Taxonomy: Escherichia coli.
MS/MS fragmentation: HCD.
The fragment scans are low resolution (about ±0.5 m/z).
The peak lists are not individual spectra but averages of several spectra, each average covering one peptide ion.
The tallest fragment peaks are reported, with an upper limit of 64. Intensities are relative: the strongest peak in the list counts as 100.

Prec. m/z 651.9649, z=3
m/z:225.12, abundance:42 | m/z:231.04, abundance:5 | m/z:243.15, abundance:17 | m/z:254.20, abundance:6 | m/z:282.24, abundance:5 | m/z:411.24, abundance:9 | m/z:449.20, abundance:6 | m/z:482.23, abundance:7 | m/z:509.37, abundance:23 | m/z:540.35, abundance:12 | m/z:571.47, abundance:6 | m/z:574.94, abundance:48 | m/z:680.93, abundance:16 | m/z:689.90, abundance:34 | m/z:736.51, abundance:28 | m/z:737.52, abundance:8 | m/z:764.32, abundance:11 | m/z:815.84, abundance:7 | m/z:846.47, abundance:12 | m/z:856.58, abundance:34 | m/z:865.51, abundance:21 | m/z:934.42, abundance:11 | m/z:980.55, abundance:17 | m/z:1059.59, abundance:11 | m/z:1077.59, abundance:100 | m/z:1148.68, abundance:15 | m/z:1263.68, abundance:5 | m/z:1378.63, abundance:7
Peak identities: 736.51 [y6], 865.51 [y7], 980.55 [y8], 1077.59 [y9], 1148.68 [y10], 574.94 [y10++], 1263.68 [y11], 1378.63 [y12], 689.90 [y12++], 509.37 [y13+++], 856.58 [y15++], 571.47 [y15+++], 243.15 [b2], 1059.59 [y9-H2O], 680.93 [y12-H2O++], 225.12 [b2-H2O], 282.24 [b3-H2O], 411.24 [b4-H2O], 737.52 [y6 M+1]
Matches:
1. ELGEM[Oxidation]DDAPDENEAL[Label:13C(6)]KR - 99%
PTMs: oxidation on M5 and a heavy SILAC label on L15
Chemical formula: C72[13C]6H126N22O34S
Protein: Lon protease (lon, P0A9M0)
Residues: 240-256
Species: Escherichia coli